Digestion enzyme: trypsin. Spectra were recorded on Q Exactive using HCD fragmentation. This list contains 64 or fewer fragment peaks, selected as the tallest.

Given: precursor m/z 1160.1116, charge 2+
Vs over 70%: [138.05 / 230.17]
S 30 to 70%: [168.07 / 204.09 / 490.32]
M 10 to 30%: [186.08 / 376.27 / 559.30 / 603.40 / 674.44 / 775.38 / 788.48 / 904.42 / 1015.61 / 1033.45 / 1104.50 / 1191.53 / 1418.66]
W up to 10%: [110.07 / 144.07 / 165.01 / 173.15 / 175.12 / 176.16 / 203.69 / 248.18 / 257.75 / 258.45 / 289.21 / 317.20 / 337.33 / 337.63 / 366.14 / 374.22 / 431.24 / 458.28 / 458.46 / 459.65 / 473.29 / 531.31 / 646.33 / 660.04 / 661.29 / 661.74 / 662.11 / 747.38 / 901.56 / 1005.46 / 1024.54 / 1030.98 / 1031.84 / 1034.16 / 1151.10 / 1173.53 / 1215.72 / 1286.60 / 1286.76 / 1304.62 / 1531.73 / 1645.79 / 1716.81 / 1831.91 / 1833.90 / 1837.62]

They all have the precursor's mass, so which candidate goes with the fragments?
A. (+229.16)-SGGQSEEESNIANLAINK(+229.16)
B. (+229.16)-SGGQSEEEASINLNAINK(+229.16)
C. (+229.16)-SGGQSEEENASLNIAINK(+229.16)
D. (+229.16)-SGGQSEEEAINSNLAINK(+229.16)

B fits best.

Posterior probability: 0.99
Peaks accounted for:
mz,ion
376.27,y1
490.32,y2
603.40,y3
674.44,y4
788.48,y5
901.56,y6
1015.61,y7
1215.72,y9
1286.76,y10
317.20,b1
374.22,b2
431.24,b3
559.30,b4
646.33,b5
775.38,b6
904.42,b7
1033.45,b8
1104.50,b9
1191.53,b10
1304.62,b11
1418.66,b12
1531.73,b13
1645.79,b14
1716.81,b15
473.29,y2-NH3
1173.53,b10-H2O
1286.60,b11-H2O
289.21,a1
531.31,a4
747.38,a6
1005.46,a8
1151.10,precursor-H2O^2+
230.17,whole tag